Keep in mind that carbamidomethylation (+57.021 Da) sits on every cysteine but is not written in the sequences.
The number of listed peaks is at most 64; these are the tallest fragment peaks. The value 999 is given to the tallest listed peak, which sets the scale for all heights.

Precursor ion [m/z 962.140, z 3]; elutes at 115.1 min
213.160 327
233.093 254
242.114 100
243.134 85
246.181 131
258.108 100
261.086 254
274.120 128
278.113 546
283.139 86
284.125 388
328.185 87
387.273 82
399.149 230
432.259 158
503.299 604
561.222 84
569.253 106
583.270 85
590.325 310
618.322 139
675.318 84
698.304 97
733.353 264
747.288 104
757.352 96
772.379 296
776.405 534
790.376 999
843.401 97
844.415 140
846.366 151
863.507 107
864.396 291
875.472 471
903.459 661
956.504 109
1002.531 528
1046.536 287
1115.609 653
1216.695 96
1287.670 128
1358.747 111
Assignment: YNPADDAVETTTTFGSVIVIGDDAWVK
Assignment confidence: fairly high, 90%
Modified residues: none
Theoretical neutral mass: 2883.3814 Da
Bond coverage: 14 of 26
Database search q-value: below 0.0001
Observed mass: 2883.398 Da
Residues the ladder does not order: Y1-N2, P3-D5, D6-A7, E9-F14, G15-V17, V26-K27
Labelled peaks: internal VI 213.160; y2 246.181; b2-17 261.086; b2 278.113; internal NPA 283.139; internal PAD 284.125; internal PADD 399.149; y3 432.259; y4 503.299; b5 561.222; internal PADDAV 569.253; y5 618.322; y6 733.353; b7 747.288; y7 790.376; b8 846.366; y8 903.459; y9 1002.531; y10 1115.609; y13 1358.747

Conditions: The sample was obtained from Microbacterium sp. Conditions of this sample: strain: HG3. Digestion enzyme: trypsin. MS/MS acquired on Q Exactive HF.